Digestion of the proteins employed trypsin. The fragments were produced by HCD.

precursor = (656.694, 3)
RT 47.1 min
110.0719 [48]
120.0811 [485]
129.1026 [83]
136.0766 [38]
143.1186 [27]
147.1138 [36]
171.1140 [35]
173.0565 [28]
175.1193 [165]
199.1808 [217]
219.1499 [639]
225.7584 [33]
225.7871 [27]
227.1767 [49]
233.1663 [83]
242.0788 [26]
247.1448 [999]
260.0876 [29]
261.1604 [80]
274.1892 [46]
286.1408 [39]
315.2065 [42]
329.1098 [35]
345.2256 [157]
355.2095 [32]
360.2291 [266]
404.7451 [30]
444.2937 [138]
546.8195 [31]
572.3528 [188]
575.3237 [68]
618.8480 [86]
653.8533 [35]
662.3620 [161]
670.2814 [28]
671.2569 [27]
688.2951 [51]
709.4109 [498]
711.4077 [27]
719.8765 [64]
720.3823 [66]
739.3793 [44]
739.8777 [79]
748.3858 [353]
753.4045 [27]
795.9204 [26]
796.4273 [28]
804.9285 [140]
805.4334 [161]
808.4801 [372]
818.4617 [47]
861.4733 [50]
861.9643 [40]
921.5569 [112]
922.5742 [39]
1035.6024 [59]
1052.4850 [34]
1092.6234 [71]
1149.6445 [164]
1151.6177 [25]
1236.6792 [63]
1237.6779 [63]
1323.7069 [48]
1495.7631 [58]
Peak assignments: [(110.07, "imm H"), (120.08, "imm F"), (143.12, "int IG-CO"), (171.11, "int IG"), (173.06, "int GD"), (175.12, "y1"), (199.18, "int LI-CO"), (219.15, "a2"), (227.18, "int LI"), (233.17, "int FL-CO"), (242.08, "int GDS-H2O"), (247.14, "b2"), (260.09, "int GDS"), (261.16, "int FL"), (274.19, "y2"), (286.14, "int IGD"), (345.23, "y3"), (355.21, "y6^2"), (360.23, "b3"), (404.75, "y7^2"), (444.29, "y4"), (546.82, "y10^2"), (572.35, "y5"), (575.32, "y11^2"), (618.85, "y12^2"), (653.85, "y13-NH3^2"), (662.36, "y13^2"), (709.41, "y6"), (719.88, "y14^2"), (720.38, "y14^2 iso1"), (739.38, "y15-H2O^2"), (739.88, "y15-NH3^2"), (748.39, "y15^2"), (795.92, "y16-H2O^2"), (796.43, "y16-H2O^2 iso1"), (804.93, "y16^2"), (805.43, "y16^2 iso1"), (808.48, "y7"), (861.47, "y17^2"), (921.56, "y8"), (1035.60, "y9"), (1092.62, "y10"), (1149.64, "y11"), (1236.68, "y12"), (1237.68, "y12 iso1"), (1323.71, "y13"), (1495.76, "y15")]
Peptide: VFLIGDSSGGNIVHQVAVR [99%]
Modifications: none | Elemental formula: C87H142N26O26 | Calculated monoisotopic mass: 1967.0589 Da | Matched intensity: 91% | Neutral mass: 1967.060 Da | Stretches of unproven order: V1-F2